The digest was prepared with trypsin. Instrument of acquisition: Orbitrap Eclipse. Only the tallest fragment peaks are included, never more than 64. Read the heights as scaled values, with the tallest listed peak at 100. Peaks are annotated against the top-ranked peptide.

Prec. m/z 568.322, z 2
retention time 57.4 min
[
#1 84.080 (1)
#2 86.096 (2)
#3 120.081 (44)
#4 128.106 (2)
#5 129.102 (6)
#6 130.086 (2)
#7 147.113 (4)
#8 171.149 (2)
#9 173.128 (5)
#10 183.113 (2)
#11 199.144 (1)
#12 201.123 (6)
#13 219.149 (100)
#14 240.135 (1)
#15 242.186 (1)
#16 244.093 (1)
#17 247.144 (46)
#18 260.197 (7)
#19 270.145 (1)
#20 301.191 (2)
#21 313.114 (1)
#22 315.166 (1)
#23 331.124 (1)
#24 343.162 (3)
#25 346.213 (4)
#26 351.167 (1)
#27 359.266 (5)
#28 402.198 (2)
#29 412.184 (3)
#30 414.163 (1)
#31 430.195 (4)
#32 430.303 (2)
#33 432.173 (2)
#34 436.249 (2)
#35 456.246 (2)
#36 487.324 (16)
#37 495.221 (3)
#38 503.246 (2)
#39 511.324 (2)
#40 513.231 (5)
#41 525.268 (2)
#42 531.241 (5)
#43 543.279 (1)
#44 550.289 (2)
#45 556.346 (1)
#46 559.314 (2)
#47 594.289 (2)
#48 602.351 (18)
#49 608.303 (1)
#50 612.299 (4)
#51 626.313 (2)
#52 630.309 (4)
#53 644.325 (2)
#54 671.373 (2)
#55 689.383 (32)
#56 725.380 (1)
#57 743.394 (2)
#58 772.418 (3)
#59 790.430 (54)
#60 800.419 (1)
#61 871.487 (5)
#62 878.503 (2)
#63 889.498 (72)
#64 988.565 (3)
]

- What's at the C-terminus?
  K (lysine).

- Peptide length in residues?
  11 residues in total.

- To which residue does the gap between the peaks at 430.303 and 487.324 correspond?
  Delta = 57.021; match: glycine (G) (residue mass 57.021).

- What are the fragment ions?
  219.149 -> a2; 889.498 -> y9; 790.430 -> y8; 247.144 -> b2; 120.081 -> imm(F); 689.383 -> y7; 602.351 -> y6; 487.324 -> y5; 260.197 -> y2; 201.123 -> int(VT); 129.102 -> y1-H2O; 359.266 -> y3; 871.487 -> y9-H2O; 173.128 -> int(VT-CO); 147.113 -> y1; 346.213 -> b3; 988.565 -> y10; 772.418 -> y8-H2O; 343.162 -> int(N[+0.9840]GAV); 430.303 -> y4; 130.086 -> y1-NH3; 171.149 -> int(VV-CO); 86.096 -> imm(L/I); 671.373 -> y7-H2O; 559.314 -> precursor-H2O(2+); 183.113 -> int(VT-H2O); 436.249 -> y9-H2O(2+); 84.080 -> imm(K-NH3); 331.124 -> int(SN[+0.9840]GA); 199.144 -> int(VV); 242.186 -> y2-H2O; 244.093 -> int(N[+0.9840]GA)

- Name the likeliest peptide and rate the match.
  FVVTSN[+0.9840]GAVLK
Posterior probability: 99%

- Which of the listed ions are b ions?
  b2 and b3.